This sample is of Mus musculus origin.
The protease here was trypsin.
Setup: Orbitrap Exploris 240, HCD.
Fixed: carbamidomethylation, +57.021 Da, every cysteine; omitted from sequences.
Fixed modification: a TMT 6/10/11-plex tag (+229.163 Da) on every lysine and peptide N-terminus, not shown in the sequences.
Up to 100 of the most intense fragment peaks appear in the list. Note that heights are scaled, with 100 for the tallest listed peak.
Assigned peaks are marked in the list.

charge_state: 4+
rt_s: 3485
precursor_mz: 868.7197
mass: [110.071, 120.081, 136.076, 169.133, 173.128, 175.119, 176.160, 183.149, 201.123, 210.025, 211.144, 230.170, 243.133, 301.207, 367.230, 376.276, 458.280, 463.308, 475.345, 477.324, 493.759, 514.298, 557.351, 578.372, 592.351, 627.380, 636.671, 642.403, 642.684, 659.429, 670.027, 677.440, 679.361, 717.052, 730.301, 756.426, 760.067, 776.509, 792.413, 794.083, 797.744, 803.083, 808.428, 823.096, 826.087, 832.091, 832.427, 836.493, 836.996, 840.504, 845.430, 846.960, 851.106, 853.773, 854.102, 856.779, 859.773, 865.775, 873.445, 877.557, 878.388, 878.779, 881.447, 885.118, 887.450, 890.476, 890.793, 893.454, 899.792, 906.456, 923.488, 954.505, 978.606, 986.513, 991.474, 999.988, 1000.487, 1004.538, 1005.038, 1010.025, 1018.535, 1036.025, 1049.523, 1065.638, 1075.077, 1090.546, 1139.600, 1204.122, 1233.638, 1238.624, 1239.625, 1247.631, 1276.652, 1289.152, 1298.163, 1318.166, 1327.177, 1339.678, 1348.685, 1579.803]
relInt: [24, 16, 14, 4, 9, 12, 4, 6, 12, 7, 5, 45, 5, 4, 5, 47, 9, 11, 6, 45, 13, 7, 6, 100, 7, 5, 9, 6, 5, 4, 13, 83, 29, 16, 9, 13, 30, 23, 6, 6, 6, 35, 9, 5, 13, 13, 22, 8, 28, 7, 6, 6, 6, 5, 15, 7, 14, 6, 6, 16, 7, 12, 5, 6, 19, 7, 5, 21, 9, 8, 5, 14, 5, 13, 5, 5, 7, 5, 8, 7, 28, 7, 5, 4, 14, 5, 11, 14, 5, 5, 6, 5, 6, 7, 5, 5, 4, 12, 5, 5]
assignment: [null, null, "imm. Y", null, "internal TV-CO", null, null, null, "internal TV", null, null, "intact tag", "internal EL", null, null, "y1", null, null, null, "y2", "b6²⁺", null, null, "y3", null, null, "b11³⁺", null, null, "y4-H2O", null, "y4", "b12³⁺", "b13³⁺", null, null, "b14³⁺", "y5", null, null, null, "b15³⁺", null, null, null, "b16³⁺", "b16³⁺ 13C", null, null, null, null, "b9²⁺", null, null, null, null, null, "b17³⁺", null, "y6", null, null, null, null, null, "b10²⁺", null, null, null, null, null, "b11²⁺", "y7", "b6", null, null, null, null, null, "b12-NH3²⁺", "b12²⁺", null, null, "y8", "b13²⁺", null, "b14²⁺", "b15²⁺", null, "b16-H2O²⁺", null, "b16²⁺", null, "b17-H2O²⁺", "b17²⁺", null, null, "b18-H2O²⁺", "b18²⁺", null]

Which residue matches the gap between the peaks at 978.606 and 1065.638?
A gap of 87.032 fits serine (S), residue mass 87.032.

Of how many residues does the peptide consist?
Number of residues: 23.

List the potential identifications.
NREELDKYWSQQIEESTTVVTTK (very strong, 99%)

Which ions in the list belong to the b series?
b6, b9, b10, b11, b12, b13, b14, b15, b16, b17 and b18.

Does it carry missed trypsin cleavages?
The sequence shows 2: after R2 and K7.